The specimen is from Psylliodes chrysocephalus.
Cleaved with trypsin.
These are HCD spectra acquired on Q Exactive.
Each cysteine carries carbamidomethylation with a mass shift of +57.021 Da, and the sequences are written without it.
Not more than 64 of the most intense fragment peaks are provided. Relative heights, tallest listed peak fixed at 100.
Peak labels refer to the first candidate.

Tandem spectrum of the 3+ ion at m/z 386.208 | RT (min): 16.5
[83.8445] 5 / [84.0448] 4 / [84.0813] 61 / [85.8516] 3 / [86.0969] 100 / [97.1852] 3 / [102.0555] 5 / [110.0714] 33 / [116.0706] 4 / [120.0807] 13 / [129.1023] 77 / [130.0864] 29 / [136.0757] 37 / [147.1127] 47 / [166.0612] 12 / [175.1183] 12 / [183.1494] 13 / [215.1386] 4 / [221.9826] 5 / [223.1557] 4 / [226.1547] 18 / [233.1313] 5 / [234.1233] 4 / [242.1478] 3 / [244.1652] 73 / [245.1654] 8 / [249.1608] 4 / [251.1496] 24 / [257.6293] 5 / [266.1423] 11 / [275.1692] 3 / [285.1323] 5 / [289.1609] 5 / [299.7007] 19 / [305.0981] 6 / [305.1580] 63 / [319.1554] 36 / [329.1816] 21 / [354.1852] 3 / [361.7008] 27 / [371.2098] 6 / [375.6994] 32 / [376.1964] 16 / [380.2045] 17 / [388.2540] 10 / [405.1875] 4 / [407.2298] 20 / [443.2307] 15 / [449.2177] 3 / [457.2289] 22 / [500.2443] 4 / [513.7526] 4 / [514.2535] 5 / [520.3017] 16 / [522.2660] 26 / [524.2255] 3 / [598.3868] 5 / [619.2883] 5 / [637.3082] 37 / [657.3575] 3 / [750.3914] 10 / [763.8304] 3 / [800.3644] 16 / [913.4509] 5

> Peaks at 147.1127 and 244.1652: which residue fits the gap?
The peaks are 97.0525 apart, matching proline (P) with residue mass 97.0528.

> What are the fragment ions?
84.0813 immonium K-NH3, 86.0969 immonium L/I, 110.0714 immonium H, 129.1023 y1-H2O, 130.0864 y1-NH3, 136.0757 immonium Y, 147.1127 y1, 223.1557 int HL-CO, 226.1547 y2-H2O, 244.1652 y2, 251.1496 int HL, 319.1554 b5^2+, 375.6994 b6^2+, 380.2045 prec-H2O^3+, 407.2298 y3, 457.2289 b7^2+, 500.2443 b4, 513.7526 y8-NH3^2+, 514.2535 y8-NH3^2+ iso1, 522.2660 y8^2+, 619.2883 b5-H2O, 637.3082 b5, 750.3914 b6, 913.4509 b7

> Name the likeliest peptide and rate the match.
1. IDRDHLYPK	almost certain, 99%

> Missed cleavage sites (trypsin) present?
1, C-terminal to R3.

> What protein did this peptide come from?
Short-chain specific acyl-CoA dehydrogenase, mitochondrial (PSYICH_LOCUS10428, A0A9P0GGQ0), residues 52 to 60.

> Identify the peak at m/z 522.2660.
The peak at m/z 522.2660 belongs to y8^2+, i.e. the last 8 residues (DRDHLYPK), charge 2+.